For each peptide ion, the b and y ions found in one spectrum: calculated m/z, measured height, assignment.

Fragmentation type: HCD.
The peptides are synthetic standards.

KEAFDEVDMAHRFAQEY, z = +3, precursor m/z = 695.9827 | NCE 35
182.081 <9999> y1
950.448 <4183> y7
813.389 <3275> y6
934.415 <3275> b8
824.383 <3092> b14++
1021.485 <2910> y8
720.320 <2546> b6
1267.552 <2000> y10
258.145 <1818> b2
591.277 <1637> b5
715.330 <1637> b12++
888.412 <1637> b15++
329.182 <1455> b3
1152.526 <1273> y9
914.902 <1091> y15++
475.728 <909> y7++
476.250 <909> b4
788.864 <909> b13++
311.124 <728> y2
748.335 <728> y12++
805.849 <728> y13++
819.388 <728> b7
879.383 <728> y14++
979.423 <728> y16++
511.246 <546> y8++
576.766 <546> y9++
683.814 <546> y11++
952.933 <546> b16++
1065.456 <546> b9
439.182 <364> y3
634.280 <364> y10++
1136.493 <364> b10
1366.621 <364> y11
467.711 <182> b8++

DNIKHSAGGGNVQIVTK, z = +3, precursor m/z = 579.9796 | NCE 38
248.160 <9999> y2
230.077 <8300> b2
526.249 <6098> b11++
347.229 <4799> y3
147.113 <4199> y1
460.313 <3701> y4
588.372 <3701> y5
575.784 <2600> b12++
972.547 <1999> y10
687.440 <1800> y6
304.661 <1700> b5++
1051.492 <1700> b11
639.813 <1600> b13++
348.177 <1300> b6++
608.315 <1200> b5
343.161 <1100> b3
634.341 <1100> y13++
937.449 <1100> b10
469.228 <1000> b10++
695.347 <1000> b6
915.526 <800> y9
766.384 <700> b7
1130.616 <700> y12
1150.560 <700> b12
698.389 <500> y14++
801.483 <500> y7
858.504 <500> y8
1043.584 <500> y11
696.355 <400> b14++
823.406 <400> b8
1278.619 <400> b13
412.206 <200> b8++
880.427 <200> b9
383.696 <100> b7++
440.717 <100> b9++
471.256 <100> b4

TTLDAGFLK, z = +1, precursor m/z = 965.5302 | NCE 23
535.324 <9999> y5
706.341 <4899> b7
819.425 <3899> b8
464.287 <3300> y4
650.351 <2199> y6
407.265 <1400> y3
559.272 <1000> b6
763.435 <600> y7

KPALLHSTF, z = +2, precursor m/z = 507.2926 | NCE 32
885.483 <9999> y8
491.225 <7956> y4
330.713 <6223> b6++
166.086 <6018> y1
523.360 <5102> b5
660.419 <5000> b6
267.134 <4897> y2
374.229 <4693> b7++
443.245 <4387> y8++
788.430 <3266> y7
424.753 <2449> b8++
604.309 <2244> y5
226.155 <2040> b2
747.451 <1837> b7
717.393 <1735> y6
410.276 <1531> b4
354.166 <714> y3
297.192 <612> b3
848.499 <408> b8

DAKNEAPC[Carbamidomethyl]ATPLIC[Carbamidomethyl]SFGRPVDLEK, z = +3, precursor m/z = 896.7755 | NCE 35
1030.519 <9999> y18++
629.289 <9872> b6
815.935 <7563> y14++
1307.641 <7177> y11
147.113 <6923> y1
389.239 <6152> y3
429.209 <6025> b4
558.252 <5639> b5
1147.611 <4870> y10
700.388 <3462> y6
276.155 <3332> y2
913.510 <2949> y8
1420.725 <2435> y12
315.166 <2307> b3
504.266 <2179> y4
1066.037 <2179> y19++
1060.579 <1922> y9
866.459 <1794> y15++
1630.862 <1538> y14
654.324 <1410> y11++
710.866 <1410> y12++
187.071 <1282> b2
1058.457 <1282> b10
886.372 <1153> b8
981.992 <1153> y17++
529.732 <1025> b10++
767.408 <1025> y13++
901.977 <1025> y16++
957.409 <1025> b9
1130.559 <897> y20++
856.489 <641> y7
443.690 <513> b8++
457.259 <513> y8++
1533.809 <513> y13
363.674 <384> b7++

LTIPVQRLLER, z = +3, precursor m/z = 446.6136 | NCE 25
505.809 <9999> y8++
562.351 <4799> y9++
612.875 <3401> y10++
215.139 <900> b2
175.119 <200> y1
457.283 <200> y7++

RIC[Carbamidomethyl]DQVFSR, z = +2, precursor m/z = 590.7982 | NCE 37
545.250 <9999> b4
636.346 <8700> y5
175.119 <7001> y1
673.309 <5600> b5
772.377 <4799> b6
911.404 <4399> y7
1024.488 <4399> y8
751.373 <1899> y6
919.445 <1700> b7
262.151 <700> y2
409.219 <700> y3
430.223 <600> b3
508.288 <600> y4
270.192 <500> b2
337.158 <500> b5++
1006.477 <500> b8

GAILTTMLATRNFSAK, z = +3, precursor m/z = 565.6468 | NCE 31
670.853 <9999> y12++
727.395 <7797> y13++
620.329 <3601> y11++
242.150 <2800> b3
894.479 <1700> y8
569.805 <1500> y10++
783.937 <1400> y14++
1007.563 <1300> y9
147.113 <1200> y1
823.442 <900> y7
218.150 <700> y2
305.182 <600> y3
504.285 <600> y9++
1138.604 <600> y10
129.066 <400> b2
355.234 <400> b4
1239.651 <400> y11
447.743 <300> y8++
622.345 <100> b12++
722.394 <100> y6

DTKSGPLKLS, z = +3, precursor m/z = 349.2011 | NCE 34
347.229 <9999> y3
279.186 <7597> y5++
460.313 <6298> y4
106.050 <5400> y1
489.230 <5200> b5
219.134 <3300> y2
701.419 <1400> y7
415.261 <1300> y8++
557.366 <1300> y5
217.082 <1200> b2
614.387 <800> y6
432.209 <500> b4
307.697 <400> y6++
345.177 <400> b3
465.785 <400> y9++
245.119 <200> b5++
293.645 <200> b6++
699.367 <200> b7
216.608 <100> b4++
470.777 <100> b9++
586.283 <100> b6

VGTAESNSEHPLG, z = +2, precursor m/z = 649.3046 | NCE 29
840.385 <9999> y8
969.427 <8100> y9
286.176 <7001> y3
1040.464 <5097> y10
258.145 <4599> b3
1198.533 <3100> y12
753.353 <3000> y7
157.097 <2400> b2
639.310 <2300> y6
423.235 <2199> y4
1012.433 <1700> b10
571.260 <1600> y11++
329.182 <1300> b4
1141.512 <1300> y11
458.225 <1100> b5
552.278 <900> y5
599.770 <900> y12++
520.736 <700> y10++
611.789 <600> b12++
485.217 <500> y9++
189.123 <400> y2
506.720 <300> b10++
545.257 <300> b6
377.180 <200> y7++
659.299 <200> b7
875.374 <200> b9

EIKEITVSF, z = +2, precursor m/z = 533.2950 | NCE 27
253.118 <9999> y2
166.086 <5800> y1
813.472 <3401> b7
714.403 <1999> b6
900.504 <1400> b8
450.755 <400> b8++
823.456 <400> y7
352.187 <300> y3
371.229 <300> b3
613.356 <300> b5
500.271 <200> b4
243.134 <100> b2